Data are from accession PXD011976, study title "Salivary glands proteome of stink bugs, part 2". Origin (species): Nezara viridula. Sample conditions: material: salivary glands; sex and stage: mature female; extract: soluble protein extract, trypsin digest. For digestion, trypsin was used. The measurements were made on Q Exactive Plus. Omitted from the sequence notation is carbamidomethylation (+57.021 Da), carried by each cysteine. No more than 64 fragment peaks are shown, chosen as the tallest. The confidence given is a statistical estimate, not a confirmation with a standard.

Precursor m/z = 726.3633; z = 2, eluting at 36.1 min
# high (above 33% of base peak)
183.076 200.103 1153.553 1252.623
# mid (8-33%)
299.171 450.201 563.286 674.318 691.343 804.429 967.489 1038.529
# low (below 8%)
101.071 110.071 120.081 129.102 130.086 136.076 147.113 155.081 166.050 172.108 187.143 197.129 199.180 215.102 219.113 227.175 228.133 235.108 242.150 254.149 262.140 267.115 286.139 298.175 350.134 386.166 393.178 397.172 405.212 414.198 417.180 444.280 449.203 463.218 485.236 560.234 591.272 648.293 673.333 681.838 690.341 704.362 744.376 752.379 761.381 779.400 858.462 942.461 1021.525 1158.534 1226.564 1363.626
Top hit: AQVDAYIQIGMDK
P(correct): 99%
Elemental formula: C63H102N16O21S
Precursor error: -0.4 ppm
Backbone bonds with an ion: 11 of 12
From protein: Reticulon-like protein (NEZAVI_LOCUS14993, A0A9P0MWU2)
Position in protein: 451-463
Matched peaks: 101.071 is Q immonium | 129.102 is y1-18 | 130.086 is y1-17 | 136.076 is Y immonium | 147.113 is y1 | 172.108 is a2 | 183.076 is b2-17 | 200.103 is b2 | 215.102 is internal VD | 228.133 is internal QV | 235.108 is internal AY | 242.150 is internal IQ | 262.140 is y2 | 286.139 is internal VDA | 299.171 is b3 | 350.134 is internal DAY | 393.178 is y3 | 397.172 is b4-17 | 405.212 is internal YIQ | 414.198 is b4 | 417.180 is internal IGMD | 449.203 is internal VDAY | 450.201 is y4 | 463.218 is internal DAYI | 485.236 is b5 | 563.286 is y5 | 648.293 is b6 | 673.333 is y6-18 | 674.318 is y6-17 | 681.838 is y12-18^2 | 691.343 is y6 | 761.381 is b7 | 804.429 is y7 | 967.489 is y8 | 1038.529 is y9 | 1153.553 is y10 | 1252.623 is y11